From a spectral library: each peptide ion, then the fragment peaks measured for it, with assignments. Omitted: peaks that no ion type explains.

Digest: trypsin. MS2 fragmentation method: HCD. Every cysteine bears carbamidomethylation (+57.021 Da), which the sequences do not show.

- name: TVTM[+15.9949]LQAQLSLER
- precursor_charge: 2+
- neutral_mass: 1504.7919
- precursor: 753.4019
# ProductMz	norm. int.	Annotation
101.071	9	imm(Q)
173.129	82	a2
175.119	44	y1
201.123	37	b2
231.080	11	int TM[+15.9949]-H2O
242.149	8	int LQ
249.090	54	int TM[+15.9949]
284.161	15	b3-H2O
302.171	15	b3
304.161	9	y2
362.175	14	int TM[+15.9949]L
417.245	10	y3
431.195	14	b4-H2O
449.206	12	b4
490.233	5	int TM[+15.9949]LQ
504.278	36	y4
617.361	29	y5
745.421	39	y6
816.457	100	y7
926.507	5	y8-H2O
927.490	18	y8-NH3
944.516	94	y8
1057.599	72	y9
1140.633	11	y10-CH4SO
1204.627	8	y10
1241.682	24	y11-CH4SO
1305.680	15	y11
Posterior probability: 0.99

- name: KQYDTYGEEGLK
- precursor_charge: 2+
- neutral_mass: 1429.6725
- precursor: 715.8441
# ProductMz	norm. int.	Annotation
101.072	6	imm(Q)
129.103	100	y1-H2O
130.087	11	y1-NH3
136.076	18	imm(Y)
147.113	33	y1
239.151	22	b2-H2O
240.135	33	b2-NH3
257.161	11	b2
317.219	18	y3
446.262	23	y4
632.327	34	y6
795.387	19	y7
896.437	33	y8
1011.463	31	y9
1174.525	73	y10
1285.560	21	y11-NH3
1302.586	23	y11
Posterior probability: 0.99

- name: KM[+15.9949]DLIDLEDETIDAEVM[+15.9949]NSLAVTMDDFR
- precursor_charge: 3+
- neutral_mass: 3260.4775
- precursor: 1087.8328
# ProductMz	norm. int.	Annotation
175.119	10	y1
201.087	4	int AE
201.123	6	int SL
229.119	8	int DL
245.077	6	int ED
247.111	5	int VM[+15.9949]
262.086	12	int M[+15.9949]N
300.156	5	int IDA
316.115	8	int DAE
322.188	69	y2
328.114	4	int DET-H2O
330.166	5	int TID
331.107	6	int M[+15.9949]NS-H2O
346.124	6	int DET
349.118	8	int M[+15.9949]NS
358.161	5	int DLE
376.155	7	int M[+15.9949]DL
437.215	19	y3
504.248	8	b4
552.242	15	y4
553.335	4	b5-CH4SO
617.333	25	b5
651.301	8	b11-H2O^2
660.306	6	b11^2
668.362	5	b6-CH4SO
683.283	19	y5
707.842	4	b12-H2O^2
732.360	19	b6
765.356	4	b13-H2O^2
774.367	7	b13^2
784.330	100	y6
845.447	15	b7
883.399	55	y7
910.486	5	b8-CH4SO
954.436	78	y8
974.487	15	b8
1067.519	34	y9
1089.513	11	b9
1154.553	25	y10
1218.559	9	b10
1251.572	7	y11-NH3
1268.596	29	y11
1301.593	11	b11-H2O
1319.606	12	b11
1351.632	19	y12-CH4SO
1368.685	4	b12-CH4SO
1398.604	5	y12-NH3
1414.681	4	b12-H2O
1415.633	19	y12
1432.688	10	b12
1450.706	6	y13-CH4SO
1451.700	6	y13-CH4SO M+1
1514.696	8	y13
1547.708	6	b13
1747.792	8	b15
1846.862	4	b16
Posterior probability: 0.99

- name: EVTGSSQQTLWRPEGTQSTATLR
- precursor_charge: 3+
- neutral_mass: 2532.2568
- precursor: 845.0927
# ProductMz	norm. int.	Annotation
102.055	6	a1
159.092	6	imm(W)
175.119	22	y1
201.123	100	a2
211.108	7	b2-H2O
216.098	6	int SQ
229.119	19	b2
312.155	23	b3-H2O
658.851	36	y12^2
751.889	56	y13^2
808.429	33	y14^2
858.955	67	y15^2
913.976	6	y16-H2O^2
922.984	69	y16^2
934.495	8	y9
978.502	16	y17-NH3^2
987.012	34	y17^2
1022.022	7	y18-NH3^2
1030.526	50	y18^2
1074.048	32	y19^2
1094.043	9	y20-NH3^2
1102.554	60	y20^2
1144.567	18	y21-NH3^2
1153.079	88	y21^2
1160.591	32	y11
Posterior probability: 0.99

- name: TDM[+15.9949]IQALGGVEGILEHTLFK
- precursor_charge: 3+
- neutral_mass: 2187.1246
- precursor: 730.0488
# ProductMz	norm. int.	Annotation
102.055	8	imm(E)
120.081	12	imm(F)
129.102	23	y1-H2O
130.086	14	y1-NH3
147.113	26	y1
172.108	9	int QA-CO
189.087	13	a2
200.103	16	int QA
214.119	12	int GGV
217.082	26	b2
233.132	33	int M[+15.9949]I-CO
242.150	20	int IQ
261.127	11	int M[+15.9949]I
263.070	31	int DM[+15.9949]
294.181	29	y2
300.119	14	b3-CH4SO
313.187	34	int IQA
346.107	15	b3-H2O
364.117	100	b3
389.186	14	int M[+15.9949]IQ
407.266	14	y3
449.206	12	a4
477.201	14	b4
508.314	24	y4
529.305	8	y9^2
605.259	11	b5
627.360	9	y5-H2O
645.372	43	y5
676.295	10	b6
700.383	15	y13^2
756.926	9	y14^2
774.414	36	y6
847.464	9	y16-H2O^2
847.964	11	y16-NH3^2
887.498	67	y7
1000.577	14	y8
1057.603	59	y9
1168.640	9	y10-H2O
1186.645	43	y10
1285.708	8	y11
1342.740	13	y12
1399.757	30	y13
1583.876	8	y15
Posterior probability: 0.99